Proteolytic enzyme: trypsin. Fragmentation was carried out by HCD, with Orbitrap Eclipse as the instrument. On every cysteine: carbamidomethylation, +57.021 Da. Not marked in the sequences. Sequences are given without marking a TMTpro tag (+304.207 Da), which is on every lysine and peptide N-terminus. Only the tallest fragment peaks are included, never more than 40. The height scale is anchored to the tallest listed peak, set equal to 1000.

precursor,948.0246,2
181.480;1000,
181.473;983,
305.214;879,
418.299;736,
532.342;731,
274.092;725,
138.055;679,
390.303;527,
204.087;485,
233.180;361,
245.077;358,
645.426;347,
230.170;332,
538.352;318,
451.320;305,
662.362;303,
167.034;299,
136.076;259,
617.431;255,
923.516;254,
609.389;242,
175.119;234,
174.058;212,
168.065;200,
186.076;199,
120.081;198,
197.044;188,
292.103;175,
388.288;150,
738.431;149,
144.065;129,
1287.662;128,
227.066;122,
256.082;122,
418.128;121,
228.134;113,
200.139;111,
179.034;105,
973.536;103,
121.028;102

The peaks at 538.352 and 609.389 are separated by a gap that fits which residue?
That is a gap of 71.037, so it matches alanine (A) (residue mass 71.037).

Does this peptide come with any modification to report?
No, none to report.

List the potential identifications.
* INLYDSFEASK (confidence 99%)

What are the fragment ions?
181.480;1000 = ?,
181.473;983 = ?,
305.214;879 = intact tag,
418.299;736 = b(1),
532.342;731 = b(2),
274.092;725 = ?,
138.055;679 = ?,
390.303;527 = a(1),
204.087;485 = ?,
233.180;361 = ?,
245.077;358 = ?,
645.426;347 = b(3),
230.170;332 = ?,
538.352;318 = y(2),
451.320;305 = y(1),
662.362;303 = ?,
167.034;299 = ?,
136.076;259 = imm(Y),
617.431;255 = a(3),
923.516;254 = b(5),
609.389;242 = y(3),
175.119;234 = ?,
174.058;212 = ?,
168.065;200 = ?,
186.076;199 = ?,
120.081;198 = imm(F),
197.044;188 = ?,
292.103;175 = ?,
388.288;150 = ?,
738.431;149 = y(4),
144.065;129 = ?,
1287.662;128 = ?,
227.066;122 = ?,
256.082;122 = ?,
418.128;121 = ?,
228.134;113 = ?,
200.139;111 = ?,
179.034;105 = ?,
973.536;103 = ?,
121.028;102 = ?

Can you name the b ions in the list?
b1, b2, b3 and b5.

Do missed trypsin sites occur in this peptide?
Zero missed sites.

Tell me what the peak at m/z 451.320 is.
What appears at m/z 451.320 is y(1), namely the last residue (K), charge 1+.